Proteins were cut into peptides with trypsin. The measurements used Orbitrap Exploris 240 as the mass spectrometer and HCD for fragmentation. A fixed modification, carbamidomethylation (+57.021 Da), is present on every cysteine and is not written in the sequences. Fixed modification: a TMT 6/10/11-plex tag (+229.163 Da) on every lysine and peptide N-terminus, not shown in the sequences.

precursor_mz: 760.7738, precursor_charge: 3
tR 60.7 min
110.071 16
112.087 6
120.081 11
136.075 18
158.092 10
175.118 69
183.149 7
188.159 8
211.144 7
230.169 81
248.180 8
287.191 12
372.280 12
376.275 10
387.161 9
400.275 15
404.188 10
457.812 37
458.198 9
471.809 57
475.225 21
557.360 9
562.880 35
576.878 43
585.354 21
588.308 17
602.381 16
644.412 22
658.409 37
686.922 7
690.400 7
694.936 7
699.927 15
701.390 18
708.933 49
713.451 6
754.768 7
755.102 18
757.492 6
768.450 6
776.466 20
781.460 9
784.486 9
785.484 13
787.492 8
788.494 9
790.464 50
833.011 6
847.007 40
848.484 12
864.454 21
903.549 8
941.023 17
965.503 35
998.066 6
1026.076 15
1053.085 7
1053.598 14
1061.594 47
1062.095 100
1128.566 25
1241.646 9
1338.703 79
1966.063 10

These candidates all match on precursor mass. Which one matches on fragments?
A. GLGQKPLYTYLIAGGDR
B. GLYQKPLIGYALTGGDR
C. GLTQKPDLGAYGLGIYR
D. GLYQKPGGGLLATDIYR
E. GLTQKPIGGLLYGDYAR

A = GLGQKPLYTYLIAGGDR.

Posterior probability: 99%
Peak labels: 112.087 -> Imm-R-NH3, 136.075 -> Imm-Y, 158.092 -> y1-NH3, 175.118 -> y1, 183.149 -> int(PL-CO), 211.144 -> int(PL), 230.169 -> intact tag, 287.191 -> b1, 372.280 -> a2, 387.161 -> y4-NH3, 400.275 -> b2, 404.188 -> y4, 458.198 -> y5-NH3, 471.809 -> b5 2+, 475.225 -> y5, 557.360 -> a4, 576.878 -> b7 2+, 585.354 -> b4, 588.308 -> y6, 658.409 -> b8 2+, 699.927 -> b9-H2O 2+, 701.390 -> y7, 708.933 -> b9 2+, 754.768 -> prec-H2O 3+, 755.102 -> prec-NH3 3+, 781.460 -> b10-H2O 2+, 790.464 -> b10 2+, 847.007 -> b11 2+, 848.484 -> y13 2+, 864.454 -> y8, 903.549 -> b12 2+, 941.023 -> y15 2+, 965.503 -> y9, 1053.598 -> b16 2+, 1128.566 -> y10, 1241.646 -> y11, 1338.703 -> y12